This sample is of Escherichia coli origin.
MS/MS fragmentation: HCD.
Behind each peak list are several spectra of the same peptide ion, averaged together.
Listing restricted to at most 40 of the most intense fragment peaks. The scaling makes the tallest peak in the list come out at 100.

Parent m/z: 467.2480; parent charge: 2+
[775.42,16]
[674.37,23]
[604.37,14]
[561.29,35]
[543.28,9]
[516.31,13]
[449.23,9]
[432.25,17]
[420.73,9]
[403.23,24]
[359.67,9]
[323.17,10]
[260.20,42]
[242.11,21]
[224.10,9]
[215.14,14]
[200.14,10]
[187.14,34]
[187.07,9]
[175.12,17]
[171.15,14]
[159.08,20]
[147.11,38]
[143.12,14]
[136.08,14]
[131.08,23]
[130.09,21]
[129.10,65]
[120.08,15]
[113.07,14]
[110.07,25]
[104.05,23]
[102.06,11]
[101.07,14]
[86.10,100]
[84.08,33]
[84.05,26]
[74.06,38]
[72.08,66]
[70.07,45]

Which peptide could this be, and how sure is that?
GTTLQ[Deamidated]GDLK
Probability: 99%

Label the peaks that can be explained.
74.06  imm T
84.08  imm K-NH3
86.10  imm L/I
129.10  y1-H2O
130.09  y1-NH3
131.08  a2
147.11  y1
159.08  b2
242.11  b3-H2O
260.20  y2
432.25  y4
543.28  y5-H2O
561.29  y5
674.37  y6
775.42  y7

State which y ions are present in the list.
y1, y2, y4, y5, y6 and y7.